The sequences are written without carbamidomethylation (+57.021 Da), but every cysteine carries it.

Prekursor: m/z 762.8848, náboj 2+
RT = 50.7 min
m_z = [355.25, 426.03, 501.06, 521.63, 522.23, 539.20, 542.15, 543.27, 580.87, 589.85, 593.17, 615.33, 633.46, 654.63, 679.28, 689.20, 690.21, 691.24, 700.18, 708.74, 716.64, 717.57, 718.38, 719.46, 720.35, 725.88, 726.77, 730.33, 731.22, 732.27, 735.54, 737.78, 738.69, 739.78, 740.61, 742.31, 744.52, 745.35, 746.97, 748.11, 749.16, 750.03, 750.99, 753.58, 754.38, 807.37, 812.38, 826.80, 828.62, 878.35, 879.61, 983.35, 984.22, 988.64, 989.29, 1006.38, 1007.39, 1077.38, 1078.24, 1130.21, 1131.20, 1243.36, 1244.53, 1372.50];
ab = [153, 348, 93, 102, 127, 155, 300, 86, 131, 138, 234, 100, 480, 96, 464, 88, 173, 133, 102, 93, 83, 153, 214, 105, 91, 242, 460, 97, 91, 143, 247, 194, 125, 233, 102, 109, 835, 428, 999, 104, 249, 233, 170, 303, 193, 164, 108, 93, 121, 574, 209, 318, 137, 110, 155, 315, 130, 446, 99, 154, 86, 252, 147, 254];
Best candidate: AGMSTAQAQHFLEK[Label:13C(6)] (0.99)
Modified residues: a heavy SILAC label on K14
Formula: C59[13C]6H103N19O21S
Monoisotopic mass: 1523.7498 Da
Precursor mass error: +3.4 ppm
Explained intensity: 36%
Bond coverage: 10 of 13
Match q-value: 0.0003
Source protein: Glutathione S-transferase kappa 1 (Gstk1, Q9DCM2)
Residues: 145-158
Protein's organism: Mus musculus
Order not shown by the fragments: A1-M3, F11-L12
Ion assignments:
| m/z | ion |
|---|---|
| 501.06 | b6-18 |
| 539.20 | y9^2+ |
| 542.15 | y4 |
| 543.27 | y4 iso1 |
| 589.85 | y10^2+ |
| 633.46 | y11^2+ |
| 679.28 | y5 |
| 700.18 | b8-18 |
| 753.58 | precursor-18^2+ |
| 807.37 | y6 |
| 878.35 | y7 |
| 983.35 | b10 |
| 984.22 | b10 iso1 |
| 1006.38 | y8 |
| 1007.39 | y8 iso1 |
| 1077.38 | y9 |
| 1078.24 | y9 iso1 |
| 1243.36 | b12 |
| 1244.53 | b12 iso1 |
| 1372.50 | b13 |

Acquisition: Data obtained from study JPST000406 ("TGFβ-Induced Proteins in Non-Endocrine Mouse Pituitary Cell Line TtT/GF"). The analysed material came from Mus musculus. The proteins were cleaved with trypsin. Run on LTQ Orbitrap. MS2 resolution: low (0.5 m/z tolerance).